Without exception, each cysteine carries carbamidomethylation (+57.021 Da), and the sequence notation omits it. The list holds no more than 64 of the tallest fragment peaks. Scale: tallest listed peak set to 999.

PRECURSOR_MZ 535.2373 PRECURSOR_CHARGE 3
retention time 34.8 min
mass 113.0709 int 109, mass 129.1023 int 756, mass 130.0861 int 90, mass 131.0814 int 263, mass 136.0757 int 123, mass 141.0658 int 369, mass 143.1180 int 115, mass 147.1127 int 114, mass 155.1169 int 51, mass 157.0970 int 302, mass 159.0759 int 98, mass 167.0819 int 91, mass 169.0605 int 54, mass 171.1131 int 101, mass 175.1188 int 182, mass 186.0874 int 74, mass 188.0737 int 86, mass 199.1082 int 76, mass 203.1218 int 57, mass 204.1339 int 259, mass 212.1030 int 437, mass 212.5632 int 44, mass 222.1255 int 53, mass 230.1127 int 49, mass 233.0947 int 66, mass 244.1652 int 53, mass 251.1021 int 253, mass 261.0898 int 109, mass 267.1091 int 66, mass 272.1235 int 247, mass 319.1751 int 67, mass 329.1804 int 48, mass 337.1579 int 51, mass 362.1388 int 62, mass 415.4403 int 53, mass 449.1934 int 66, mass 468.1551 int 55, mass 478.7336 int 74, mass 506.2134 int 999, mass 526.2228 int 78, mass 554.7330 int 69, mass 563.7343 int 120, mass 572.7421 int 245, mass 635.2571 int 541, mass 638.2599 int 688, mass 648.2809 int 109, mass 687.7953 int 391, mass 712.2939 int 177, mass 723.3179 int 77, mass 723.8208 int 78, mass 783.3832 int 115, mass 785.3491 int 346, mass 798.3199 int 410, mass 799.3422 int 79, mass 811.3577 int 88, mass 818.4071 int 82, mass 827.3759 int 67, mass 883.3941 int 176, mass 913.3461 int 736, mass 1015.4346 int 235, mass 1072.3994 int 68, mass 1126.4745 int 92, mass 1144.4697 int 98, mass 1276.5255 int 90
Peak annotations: y1-18 at 129.1023 | y1-17 at 130.0861 | a2 at 131.0814 | b2-18 at 141.0658 | y1 at 147.1127 | b2 at 159.0759 | y2 at 204.1339 | b3-18 at 212.1030 | b3 at 230.1127 | b4 at 329.1804 | internal MET at 362.1388 | y10-18^2 at 563.7343 | y10^2 at 572.7421 | y11^2 at 638.2599 | y6 at 648.2809 | y12^2 at 687.7953 | y13^2 at 723.3179 | y13^2 isotope at 723.8208 | y7 at 785.3491 | y9 at 1015.4346 | y10-18 at 1126.4745 | y10 at 1144.4697
First choice: GTAVMETEHEEGEGK (prob. 0.99)
Elemental formula: C64H102N18O28S
Monoisotopic mass: 1602.6832 Da
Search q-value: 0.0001
Precursor neutral mass: 1602.690 Da
Probably mixed in: GVDYEGGGCR (2+), giving b2 at 157.0970 | y1 at 175.1188 | b3 at 272.1235 | y4 at 449.1934 | y5 at 506.2134 | y6 at 635.2571 | y7 at 798.3199 | y8 at 913.3461

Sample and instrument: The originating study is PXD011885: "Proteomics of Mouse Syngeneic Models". Species sampled: Mus musculus. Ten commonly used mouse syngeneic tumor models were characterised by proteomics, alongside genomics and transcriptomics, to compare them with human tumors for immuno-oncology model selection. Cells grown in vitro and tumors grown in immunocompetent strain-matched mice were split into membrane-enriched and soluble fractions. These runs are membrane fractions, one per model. The sample: strain: 4T1; tumor type: breast cancer; extract: membrane-enriched fraction. The peptides result from digestion with trypsin. Data were collected with HCD fragmentation on Q Exactive.